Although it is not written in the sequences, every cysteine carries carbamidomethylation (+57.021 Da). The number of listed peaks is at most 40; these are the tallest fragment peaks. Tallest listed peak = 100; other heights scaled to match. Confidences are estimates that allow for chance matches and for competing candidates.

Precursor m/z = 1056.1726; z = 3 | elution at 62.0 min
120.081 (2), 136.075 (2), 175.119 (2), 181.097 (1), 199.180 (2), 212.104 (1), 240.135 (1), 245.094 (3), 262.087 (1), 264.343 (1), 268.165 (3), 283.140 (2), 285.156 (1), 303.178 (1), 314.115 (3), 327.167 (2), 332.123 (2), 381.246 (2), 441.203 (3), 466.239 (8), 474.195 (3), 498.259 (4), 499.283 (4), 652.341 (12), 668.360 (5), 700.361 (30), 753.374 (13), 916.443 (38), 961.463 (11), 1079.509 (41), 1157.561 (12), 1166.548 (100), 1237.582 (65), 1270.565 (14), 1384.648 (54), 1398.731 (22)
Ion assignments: 175.12 -> y1, 303.18 -> y2, 466.24 -> y3, 652.34 -> y5, 753.37 -> y6, 916.44 -> y7, 1079.51 -> y8, 1166.55 -> y9, 1237.58 -> y10, 1384.65 -> y11, 199.18 -> a2, 245.09 -> internal PM(ox), 120.08 -> immonium F, 136.08 -> immonium Y
Peptide call: ILTPSSASAFVVDPM(ox)SYFASYYTSVYQR, 90%
Elemental formula: C146H212N32O45S
Theoretical neutral mass: 3165.5005 Da
Bond coverage: 10 of 27
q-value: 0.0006

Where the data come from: Species of origin: Polytomella sp. SAG 198.80. Sample details: strain: SAG 198.80; material: cells; medium: HAP medium with acetate (1 gC/L); time: exponential growth phase. Proteolysis: trypsin. Mass spectrometer used: Q Exactive HF.